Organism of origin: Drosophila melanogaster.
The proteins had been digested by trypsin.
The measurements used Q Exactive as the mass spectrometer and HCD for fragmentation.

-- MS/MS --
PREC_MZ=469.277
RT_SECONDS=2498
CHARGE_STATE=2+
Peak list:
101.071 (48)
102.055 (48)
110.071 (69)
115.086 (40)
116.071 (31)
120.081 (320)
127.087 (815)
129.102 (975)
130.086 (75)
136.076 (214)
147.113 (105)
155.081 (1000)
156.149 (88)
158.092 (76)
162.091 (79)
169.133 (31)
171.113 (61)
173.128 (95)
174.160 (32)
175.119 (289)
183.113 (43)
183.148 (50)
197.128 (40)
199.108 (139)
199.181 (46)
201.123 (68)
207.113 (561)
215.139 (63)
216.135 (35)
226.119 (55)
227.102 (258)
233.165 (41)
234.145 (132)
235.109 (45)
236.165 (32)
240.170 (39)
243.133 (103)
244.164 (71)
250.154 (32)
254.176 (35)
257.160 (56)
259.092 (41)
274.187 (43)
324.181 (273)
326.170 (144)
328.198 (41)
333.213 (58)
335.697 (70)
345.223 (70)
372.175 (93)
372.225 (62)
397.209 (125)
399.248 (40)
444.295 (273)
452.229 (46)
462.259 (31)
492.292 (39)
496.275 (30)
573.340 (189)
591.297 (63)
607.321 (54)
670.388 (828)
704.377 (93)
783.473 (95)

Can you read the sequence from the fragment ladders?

Given a precursor m/z of 469.277 and a charge of 2+, the neutral mass equals 936.539 Da.

y fragments, read from the C-terminus, starting with one water and one proton (19.018):
y1 175.119: +156.101 = R
y2 274.187: +99.068 = V
y3 345.223: +71.036 = A
y4 444.295: +99.072 = V
y5 573.340: +129.045 = E
y6 670.388: +97.048 = P
y7 783.473: +113.085 = L/I
The whole peptide (MH+) lies 154.07 above the last y ion, matching a gap that may be G + P (this step gives no order)

What the steps support is [gap 154.07]LPEVAVR; they leave the rest open. Read L as L or I.

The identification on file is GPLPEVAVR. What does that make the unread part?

154.07 Da is GP, whose residues add up to 154.074.
Peptide mass: 936.539 Da (calculated).

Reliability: 99%
Assigned peaks: 175.119 = y1, 274.187 = y2, 345.223 = y3, 444.295 = y4, 573.340 = y5, 670.388 = y6, 335.697 = y6^2, 783.473 = y7, 155.081 = b2, 158.092 = y1-NH3, 257.160 = y2-NH3, 328.198 = y3-NH3, 250.154 = b3-H2O, 127.087 = a2, 240.170 = a3, 171.113 = VA internal, 199.108 = PE-CO internal, 227.102 = PE internal, 326.170 = PEV internal, 397.209 = PEVA internal, 496.275 = PEVAV internal, 102.055 = immonium E